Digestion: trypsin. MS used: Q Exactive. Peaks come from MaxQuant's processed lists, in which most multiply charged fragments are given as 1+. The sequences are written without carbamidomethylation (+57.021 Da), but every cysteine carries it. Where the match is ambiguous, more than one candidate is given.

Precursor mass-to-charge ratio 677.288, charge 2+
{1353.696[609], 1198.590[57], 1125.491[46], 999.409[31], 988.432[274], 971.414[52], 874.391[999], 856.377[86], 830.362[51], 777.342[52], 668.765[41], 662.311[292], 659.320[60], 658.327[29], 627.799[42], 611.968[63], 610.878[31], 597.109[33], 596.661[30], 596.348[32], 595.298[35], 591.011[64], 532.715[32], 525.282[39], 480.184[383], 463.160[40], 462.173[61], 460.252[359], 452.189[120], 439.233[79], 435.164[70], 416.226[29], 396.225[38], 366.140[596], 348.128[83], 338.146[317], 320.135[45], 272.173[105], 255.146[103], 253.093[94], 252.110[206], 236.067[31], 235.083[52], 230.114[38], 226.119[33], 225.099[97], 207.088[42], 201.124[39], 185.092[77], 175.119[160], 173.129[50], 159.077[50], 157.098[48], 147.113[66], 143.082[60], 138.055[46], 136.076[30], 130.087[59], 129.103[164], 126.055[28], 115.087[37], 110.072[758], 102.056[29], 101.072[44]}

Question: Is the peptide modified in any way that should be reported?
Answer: Yes, it is modified: acetylation on the N-terminus.

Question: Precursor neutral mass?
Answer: From (m/z − 1.00728) × 2 we get 1352.561 Da.

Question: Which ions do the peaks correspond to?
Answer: 175.119 -> y1 | 272.173 -> y2 | 460.252 -> y4 | 662.311 -> y6 | 777.342 -> y7 | 874.391 -> y8 | 988.432 -> y9 | 1125.491 -> y10 | 366.140 -> b3 | 480.184 -> b4 | 255.146 -> y2-17 | 856.377 -> y8-18 | 971.414 -> y9-17 | 348.128 -> b3-18 | 462.173 -> b4-18 | 463.160 -> b4-17 | 338.146 -> a3 | 452.189 -> a4 | 225.099 -> int. DH-28 | 252.110 -> int. HN | 253.093 -> int. DH | 110.072 -> imm. H

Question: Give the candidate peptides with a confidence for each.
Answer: (+42.01)-ADHNPDSDSTPR (confidence 0.99)

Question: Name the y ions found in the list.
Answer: y1, y2, y4, y6, y7, y8, y9 and y10.

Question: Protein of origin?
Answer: Centromere protein T (CENPT, Q96BT3), residues 2 to 13.

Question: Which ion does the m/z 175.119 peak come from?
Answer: At m/z 175.119: y1, corresponding to the last residue (R), charge 1+.

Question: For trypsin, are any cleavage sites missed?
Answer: No missed sites.